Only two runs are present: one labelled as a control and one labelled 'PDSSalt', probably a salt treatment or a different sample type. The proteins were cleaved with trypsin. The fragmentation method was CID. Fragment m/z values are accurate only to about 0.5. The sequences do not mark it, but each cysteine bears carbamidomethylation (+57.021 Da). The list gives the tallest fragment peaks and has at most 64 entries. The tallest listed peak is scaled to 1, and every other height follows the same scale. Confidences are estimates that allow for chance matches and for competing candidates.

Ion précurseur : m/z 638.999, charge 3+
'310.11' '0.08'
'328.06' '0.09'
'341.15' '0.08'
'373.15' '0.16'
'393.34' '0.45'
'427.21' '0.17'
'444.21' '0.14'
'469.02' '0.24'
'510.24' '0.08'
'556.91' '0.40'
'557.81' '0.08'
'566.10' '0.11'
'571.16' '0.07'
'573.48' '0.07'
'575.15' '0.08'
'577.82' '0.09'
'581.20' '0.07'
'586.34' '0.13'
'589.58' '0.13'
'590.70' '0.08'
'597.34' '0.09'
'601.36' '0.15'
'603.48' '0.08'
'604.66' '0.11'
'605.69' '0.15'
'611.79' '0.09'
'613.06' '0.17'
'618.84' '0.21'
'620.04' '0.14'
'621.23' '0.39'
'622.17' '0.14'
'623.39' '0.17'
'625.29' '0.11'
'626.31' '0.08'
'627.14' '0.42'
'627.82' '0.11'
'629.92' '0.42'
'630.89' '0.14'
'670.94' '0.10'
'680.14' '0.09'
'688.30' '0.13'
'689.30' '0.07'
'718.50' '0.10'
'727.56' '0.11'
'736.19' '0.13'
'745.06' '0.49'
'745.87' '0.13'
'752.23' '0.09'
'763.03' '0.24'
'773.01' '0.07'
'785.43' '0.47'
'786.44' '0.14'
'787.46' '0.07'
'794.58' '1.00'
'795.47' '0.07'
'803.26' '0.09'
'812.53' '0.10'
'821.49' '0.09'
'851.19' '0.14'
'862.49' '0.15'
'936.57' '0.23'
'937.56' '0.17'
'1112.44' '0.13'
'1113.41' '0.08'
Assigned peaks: b3-H2O (310.11), b3 (328.06), y3 (373.15), y7++ (393.34), b4 (427.21), y4 (444.21), b10-H2O++ (556.91), b6-NH3 (625.29), y6 (688.30), y6 13C (689.30), y13++ (745.06), y7 (785.43), y7 13C (786.44), y14++ (794.58), b15++ (821.49), y15++ (851.19), b10-H2O (1112.44), b10-H2O 13C (1113.41)
ID: [Acetyl]-ATIVNTTEEEPMLAVVR
P(correct): 99%
Formula: C82H139N21O29S | Theoretical neutral mass: 1913.9768 Da | Intensity explained: 41% | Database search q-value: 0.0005 | Residues the ladder does not order: A1-T2, N5-E10, M12-L13, V16-R17